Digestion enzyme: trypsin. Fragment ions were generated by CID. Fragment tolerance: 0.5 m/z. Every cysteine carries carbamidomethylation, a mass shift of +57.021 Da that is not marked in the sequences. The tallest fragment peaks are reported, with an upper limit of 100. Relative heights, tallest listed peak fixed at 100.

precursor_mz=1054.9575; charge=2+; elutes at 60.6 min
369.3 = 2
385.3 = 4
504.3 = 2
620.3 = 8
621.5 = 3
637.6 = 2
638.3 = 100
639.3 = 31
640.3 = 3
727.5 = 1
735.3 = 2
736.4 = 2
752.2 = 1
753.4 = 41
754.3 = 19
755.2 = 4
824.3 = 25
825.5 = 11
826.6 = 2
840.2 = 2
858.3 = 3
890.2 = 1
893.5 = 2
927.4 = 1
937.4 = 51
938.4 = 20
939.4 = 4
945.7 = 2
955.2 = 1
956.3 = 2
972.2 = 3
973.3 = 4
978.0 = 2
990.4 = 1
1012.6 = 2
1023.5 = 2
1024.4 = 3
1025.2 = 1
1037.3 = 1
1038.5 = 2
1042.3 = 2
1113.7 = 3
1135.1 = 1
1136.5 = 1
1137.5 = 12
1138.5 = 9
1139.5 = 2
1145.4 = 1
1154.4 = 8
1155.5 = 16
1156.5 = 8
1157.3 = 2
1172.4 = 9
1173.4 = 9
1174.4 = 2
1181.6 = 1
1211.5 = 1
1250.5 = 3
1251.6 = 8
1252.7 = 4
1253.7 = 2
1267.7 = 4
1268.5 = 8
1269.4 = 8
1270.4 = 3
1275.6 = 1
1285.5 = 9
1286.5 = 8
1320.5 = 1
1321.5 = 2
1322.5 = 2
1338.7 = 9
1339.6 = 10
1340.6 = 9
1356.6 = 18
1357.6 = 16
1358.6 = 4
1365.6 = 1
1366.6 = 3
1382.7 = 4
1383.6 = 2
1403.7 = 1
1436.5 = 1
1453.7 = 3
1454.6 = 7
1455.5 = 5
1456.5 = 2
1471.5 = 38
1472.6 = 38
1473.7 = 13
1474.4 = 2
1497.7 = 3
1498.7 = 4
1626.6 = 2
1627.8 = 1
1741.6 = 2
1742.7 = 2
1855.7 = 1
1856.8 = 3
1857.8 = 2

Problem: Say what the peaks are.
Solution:
y3: 369.3
y6-H2O: 620.3
y6-H2O isotope: 621.5
y6: 638.3
y6 isotope: 639.3
y7-H2O: 735.3
y7-NH3: 736.4
y7: 753.4
y7 isotope: 754.3
y8: 824.3
y8 isotope: 825.5
b7-H2O: 840.2
b7: 858.3
y9: 937.4
y9 isotope: 938.4
b8: 972.2
b9-NH3: 1042.3
y11: 1137.5
y11 isotope: 1138.5
b10-H2O: 1154.4
b10-NH3: 1155.5
b10-NH3 isotope: 1156.5
b10: 1172.4
y12: 1251.6
y12 isotope: 1252.7
b11-NH3: 1268.5
b11-NH3 isotope: 1269.4
b11: 1285.5
b11 isotope: 1286.5
b12-H2O: 1338.7
b12-NH3: 1339.6
b12-NH3 isotope: 1340.6
b12: 1356.6
b12 isotope: 1357.6
y13: 1382.7
y13 isotope: 1383.6
b13-H2O: 1453.7
b13-NH3: 1454.6
b13-NH3 isotope: 1455.5
b13: 1471.5
b13 isotope: 1472.6
y14: 1497.7
b17: 1855.7

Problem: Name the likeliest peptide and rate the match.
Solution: GYFDEDMNSILADPGDDTK(+6.02) (confidence 0.99)

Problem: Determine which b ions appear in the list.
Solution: b7, b8, b10, b11, b12, b13 and b17.